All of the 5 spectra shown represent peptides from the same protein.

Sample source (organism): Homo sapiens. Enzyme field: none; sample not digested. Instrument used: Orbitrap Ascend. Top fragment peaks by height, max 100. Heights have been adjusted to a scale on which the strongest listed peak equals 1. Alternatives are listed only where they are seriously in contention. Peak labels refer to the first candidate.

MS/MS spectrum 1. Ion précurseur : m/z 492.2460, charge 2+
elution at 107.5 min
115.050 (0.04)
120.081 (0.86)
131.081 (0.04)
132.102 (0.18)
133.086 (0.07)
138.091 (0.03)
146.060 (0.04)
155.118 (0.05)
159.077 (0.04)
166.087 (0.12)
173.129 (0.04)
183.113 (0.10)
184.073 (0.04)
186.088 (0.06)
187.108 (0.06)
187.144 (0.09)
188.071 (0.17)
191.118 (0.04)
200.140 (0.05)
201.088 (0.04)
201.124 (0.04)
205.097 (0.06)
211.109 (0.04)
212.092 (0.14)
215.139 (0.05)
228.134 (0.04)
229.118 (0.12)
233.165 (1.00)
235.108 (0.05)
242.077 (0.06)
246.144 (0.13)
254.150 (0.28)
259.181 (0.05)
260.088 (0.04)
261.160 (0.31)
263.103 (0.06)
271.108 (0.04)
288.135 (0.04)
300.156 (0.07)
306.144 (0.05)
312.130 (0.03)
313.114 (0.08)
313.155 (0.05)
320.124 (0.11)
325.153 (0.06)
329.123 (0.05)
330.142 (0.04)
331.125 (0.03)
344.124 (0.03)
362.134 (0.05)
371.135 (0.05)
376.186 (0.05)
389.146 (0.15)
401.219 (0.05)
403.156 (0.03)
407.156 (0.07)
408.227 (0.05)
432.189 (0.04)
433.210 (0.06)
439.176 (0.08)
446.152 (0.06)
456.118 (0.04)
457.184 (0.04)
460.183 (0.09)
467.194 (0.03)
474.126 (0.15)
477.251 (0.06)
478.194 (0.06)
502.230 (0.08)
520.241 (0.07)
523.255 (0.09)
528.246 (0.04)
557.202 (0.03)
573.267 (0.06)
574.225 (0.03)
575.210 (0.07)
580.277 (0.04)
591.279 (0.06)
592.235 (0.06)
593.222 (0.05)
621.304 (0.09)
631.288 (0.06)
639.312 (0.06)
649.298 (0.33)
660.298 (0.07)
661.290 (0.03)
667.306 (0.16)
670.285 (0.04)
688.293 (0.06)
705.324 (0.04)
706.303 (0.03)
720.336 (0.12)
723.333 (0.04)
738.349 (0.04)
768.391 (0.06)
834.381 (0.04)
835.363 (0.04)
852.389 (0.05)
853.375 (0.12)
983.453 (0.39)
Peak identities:
132.102	y1 +L
246.144	y2 +N
723.333	y7
261.160	b2 +FL
408.227	b3 +F
523.255	b4 +D
580.277	b5 +G
667.306	b6 +S
738.349	b7 +A
852.389	b8 +N
228.134	y2-H2O
229.118	y2-NH3
300.156	y3-NH3
705.324	y7-H2O
706.303	y7-NH3
649.298	b6-H2O
720.336	b7-H2O
834.381	b8-H2O
835.363	b8-NH3
233.165	a2
639.312	a6
131.081	internal SA-CO
159.077	internal SA
186.088	internal AN
235.108	internal FD-CO
242.077	internal DGS-H2O
260.088	internal DGS
263.103	internal FD
320.124	internal FDG
330.142	internal GSAN
331.125	internal DGSA
376.186	internal LFD
407.156	internal FDGS
433.210	internal LFDG
120.081	F immonium
Likeliest peptide: FLFDGSANL [0.99]

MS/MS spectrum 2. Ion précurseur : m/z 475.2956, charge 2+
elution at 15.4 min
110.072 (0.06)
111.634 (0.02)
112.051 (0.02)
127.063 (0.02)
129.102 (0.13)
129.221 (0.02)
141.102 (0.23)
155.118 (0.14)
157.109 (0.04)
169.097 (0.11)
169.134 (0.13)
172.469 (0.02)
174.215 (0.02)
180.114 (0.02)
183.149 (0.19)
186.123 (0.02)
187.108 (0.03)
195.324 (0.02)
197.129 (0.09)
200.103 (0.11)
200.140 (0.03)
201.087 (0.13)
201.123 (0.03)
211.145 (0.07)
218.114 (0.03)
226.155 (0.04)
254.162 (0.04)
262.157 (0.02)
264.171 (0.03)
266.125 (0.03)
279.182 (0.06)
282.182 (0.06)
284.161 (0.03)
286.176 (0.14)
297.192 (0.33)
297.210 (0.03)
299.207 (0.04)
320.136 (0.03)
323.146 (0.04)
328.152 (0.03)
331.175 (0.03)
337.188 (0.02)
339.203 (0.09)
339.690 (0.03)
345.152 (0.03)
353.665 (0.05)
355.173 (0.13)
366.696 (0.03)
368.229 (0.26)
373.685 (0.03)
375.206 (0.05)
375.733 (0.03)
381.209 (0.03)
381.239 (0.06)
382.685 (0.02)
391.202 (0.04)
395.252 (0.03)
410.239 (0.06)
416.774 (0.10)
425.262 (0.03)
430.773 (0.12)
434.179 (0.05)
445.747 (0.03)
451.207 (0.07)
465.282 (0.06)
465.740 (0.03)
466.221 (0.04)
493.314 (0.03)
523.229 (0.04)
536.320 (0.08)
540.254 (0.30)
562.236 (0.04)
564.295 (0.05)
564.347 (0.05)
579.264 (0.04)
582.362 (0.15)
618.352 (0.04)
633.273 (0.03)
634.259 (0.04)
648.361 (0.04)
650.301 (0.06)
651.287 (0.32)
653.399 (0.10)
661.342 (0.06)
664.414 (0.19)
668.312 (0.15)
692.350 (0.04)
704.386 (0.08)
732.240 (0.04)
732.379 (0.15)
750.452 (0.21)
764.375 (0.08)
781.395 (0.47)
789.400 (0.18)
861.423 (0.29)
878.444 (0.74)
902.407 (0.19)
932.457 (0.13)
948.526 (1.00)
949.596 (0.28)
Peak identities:
286.176	y3 +PVA
582.362	y6 +PAK
653.399	y7 +A
750.452	y8 +P
375.733	y8 2+
200.140	b2 +AK
297.192	b3 +P
368.229	b4 +A
465.282	b5 +P
536.320	b6 +A
664.414	b7 +K
381.239	b8 2+ +P
430.773	b9 2+ +V
279.182	b3-H2O
Likeliest peptide: AKPAPAKPVA [0.99]
Further peaks fit a co-eluting peptide: APLQGQHQA/2 at m/z 475.25, with b2 169.097, y2 218.114, b3 282.182, y3 355.173, b4 410.239, y5 540.254, y6 668.312, b7 732.379, y7 781.395, y8 878.444

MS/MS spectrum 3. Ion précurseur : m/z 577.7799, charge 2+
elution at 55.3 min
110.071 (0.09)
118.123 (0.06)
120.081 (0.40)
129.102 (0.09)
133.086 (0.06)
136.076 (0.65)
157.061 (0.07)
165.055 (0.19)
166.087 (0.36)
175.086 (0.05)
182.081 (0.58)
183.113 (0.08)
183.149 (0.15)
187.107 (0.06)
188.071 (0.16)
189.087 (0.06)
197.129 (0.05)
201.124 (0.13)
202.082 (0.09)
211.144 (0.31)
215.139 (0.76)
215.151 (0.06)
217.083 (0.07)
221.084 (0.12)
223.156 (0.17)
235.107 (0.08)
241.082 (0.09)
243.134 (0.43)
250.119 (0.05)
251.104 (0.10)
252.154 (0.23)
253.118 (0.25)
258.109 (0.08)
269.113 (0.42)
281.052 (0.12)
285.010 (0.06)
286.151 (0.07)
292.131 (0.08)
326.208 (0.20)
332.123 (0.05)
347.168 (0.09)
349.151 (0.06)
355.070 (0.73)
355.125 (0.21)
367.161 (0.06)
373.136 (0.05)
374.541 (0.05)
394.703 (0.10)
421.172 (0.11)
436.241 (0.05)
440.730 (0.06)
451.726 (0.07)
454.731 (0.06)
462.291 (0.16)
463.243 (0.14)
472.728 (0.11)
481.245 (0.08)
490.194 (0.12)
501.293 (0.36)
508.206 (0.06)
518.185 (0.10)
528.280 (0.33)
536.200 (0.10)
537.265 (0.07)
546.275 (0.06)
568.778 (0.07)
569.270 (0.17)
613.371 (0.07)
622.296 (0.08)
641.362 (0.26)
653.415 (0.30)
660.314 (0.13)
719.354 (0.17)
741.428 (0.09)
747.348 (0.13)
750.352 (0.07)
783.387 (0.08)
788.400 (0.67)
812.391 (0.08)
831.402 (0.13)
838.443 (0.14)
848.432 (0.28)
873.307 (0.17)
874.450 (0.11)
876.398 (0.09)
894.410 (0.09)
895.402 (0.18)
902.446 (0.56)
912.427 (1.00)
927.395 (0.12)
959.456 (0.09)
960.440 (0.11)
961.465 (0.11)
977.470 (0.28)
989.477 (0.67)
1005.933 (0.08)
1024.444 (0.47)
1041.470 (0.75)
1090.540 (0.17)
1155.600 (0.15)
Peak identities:
166.087	y1 +F
253.118	y2 +S
367.161	y3 +N
783.387	y6 +RIM(+15.99)
912.427	y7 +E
1041.470	y8 +E
243.134	b2 +IE
528.280	b4 +ER
641.362	b5 +I
788.400	b6 +M(+15.99)
394.703	b6 2+
902.446	b7 +N
451.726	b7 2+
989.477	b8 +S
235.107	y2-H2O
349.151	y3-H2O
848.432	y7-CH4SO
894.410	y7-H2O
895.402	y7-NH3
977.470	y8-CH4SO
1024.444	y8-NH3
838.443	b7-CH4SO
215.139	a2
613.371	a5
874.450	a7
568.778	precursor-H2O 2+
569.270	precursor-NH3 2+
202.082	internal NS
286.151	internal ER
546.275	internal ERIM(+15.99)
120.081	F immonium
Likeliest peptide: IEERIM(+15.99)NSF [0.99]

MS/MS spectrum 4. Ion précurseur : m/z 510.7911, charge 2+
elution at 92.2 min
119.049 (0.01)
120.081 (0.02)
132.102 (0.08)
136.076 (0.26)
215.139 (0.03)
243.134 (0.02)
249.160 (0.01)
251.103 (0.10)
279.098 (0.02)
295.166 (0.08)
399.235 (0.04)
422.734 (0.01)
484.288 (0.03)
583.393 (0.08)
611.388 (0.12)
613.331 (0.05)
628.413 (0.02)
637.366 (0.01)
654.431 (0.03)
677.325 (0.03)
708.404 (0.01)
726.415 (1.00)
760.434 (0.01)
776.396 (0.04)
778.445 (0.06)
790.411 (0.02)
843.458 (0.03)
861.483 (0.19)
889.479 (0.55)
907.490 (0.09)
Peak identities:
132.102	y1 +L
295.166	y2 +Y
778.445	y6
907.490	y7 +E
243.134	b2 +IE
399.235	b3 +R
611.388	b5 +LV
726.415	b6 +D
889.479	b7 +Y
760.434	y6-H2O
708.404	b6-H2O
215.139	a2
583.393	a5
861.483	a7
251.103	internal DY-CO
279.098	internal DY
484.288	internal RLVD
136.076	Y immonium
Likeliest peptide: IERLVDYL [0.99]

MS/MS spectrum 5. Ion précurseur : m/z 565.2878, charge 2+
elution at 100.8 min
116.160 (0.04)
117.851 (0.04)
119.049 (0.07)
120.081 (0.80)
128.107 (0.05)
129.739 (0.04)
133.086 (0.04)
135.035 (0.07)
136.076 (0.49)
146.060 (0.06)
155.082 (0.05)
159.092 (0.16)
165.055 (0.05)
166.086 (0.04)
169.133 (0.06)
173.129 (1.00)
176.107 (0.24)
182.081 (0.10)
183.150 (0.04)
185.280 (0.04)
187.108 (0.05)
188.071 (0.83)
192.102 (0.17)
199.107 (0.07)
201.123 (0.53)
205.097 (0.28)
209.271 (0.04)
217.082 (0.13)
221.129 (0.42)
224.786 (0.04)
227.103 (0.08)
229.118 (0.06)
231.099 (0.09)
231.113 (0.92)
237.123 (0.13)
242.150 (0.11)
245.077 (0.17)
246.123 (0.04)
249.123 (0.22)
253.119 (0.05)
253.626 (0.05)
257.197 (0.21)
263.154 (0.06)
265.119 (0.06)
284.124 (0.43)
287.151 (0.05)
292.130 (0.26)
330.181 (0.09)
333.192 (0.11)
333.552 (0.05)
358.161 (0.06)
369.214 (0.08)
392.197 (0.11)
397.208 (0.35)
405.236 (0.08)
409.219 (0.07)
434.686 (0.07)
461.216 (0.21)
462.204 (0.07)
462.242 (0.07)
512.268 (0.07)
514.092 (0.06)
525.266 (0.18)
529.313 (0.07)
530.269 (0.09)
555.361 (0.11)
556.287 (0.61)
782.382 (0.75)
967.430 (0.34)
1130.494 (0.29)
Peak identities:
166.086	y1 +F
253.119	y2 +S
409.219	y3 +R
556.287	y4 +F
782.382	y6 +PE
249.123	b2 +FT
392.197	y3-NH3
231.113	b2-H2O
330.181	b3-H2O
221.129	a2
530.269	internal PEFR
120.081	F immonium
Likeliest peptide: FTVPEFRSF [0.99]

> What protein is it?
Collagen alpha-3(VI) chain (COL6A3, P12111).